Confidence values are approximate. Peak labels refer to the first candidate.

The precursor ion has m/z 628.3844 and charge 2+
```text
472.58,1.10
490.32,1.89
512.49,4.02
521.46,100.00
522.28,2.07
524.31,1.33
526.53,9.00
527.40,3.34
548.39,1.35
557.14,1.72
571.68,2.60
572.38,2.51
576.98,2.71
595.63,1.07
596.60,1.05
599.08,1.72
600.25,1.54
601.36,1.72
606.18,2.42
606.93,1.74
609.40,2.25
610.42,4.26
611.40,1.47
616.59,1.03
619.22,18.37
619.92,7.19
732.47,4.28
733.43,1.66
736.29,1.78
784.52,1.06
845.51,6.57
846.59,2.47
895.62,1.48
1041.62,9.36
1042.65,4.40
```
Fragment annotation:
490.32: y4
521.46: y9++
524.31: b5
609.40: a6
732.47: y6
733.43: y6 13C
845.51: y7
846.59: y7 13C
1041.62: y9
1042.65: y9 13C
What it could be:
- LTPVLLEQSKK	0.99
Modifications: none
Elemental formula: C57H102N14O17
Monoisotopic mass: 1254.7547 Da
Share of listed intensity explained: 63%
Bond coverage: 4 of 10
Residues the ladder does not order: L1-T2, P3-V4, L6-E7, Q8-K11

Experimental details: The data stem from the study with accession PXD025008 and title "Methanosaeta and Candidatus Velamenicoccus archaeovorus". Sample details: run type: fraction series; organism: Methanosaeta and Candidatus Velamenicoccus archaeovorus (enrichment culture); material: cells; medium: methanogenic medium with limonene as carbon source; extract: 10 000 S pellet (10kS cells); fraction: gel slice 02. Proteins were subjected to digestion with trypsin. The fragmentation method was CID, and the measurements were made on LTQ Orbitrap Velos. Fragment masses are of low resolution, good to about 0.5 m/z.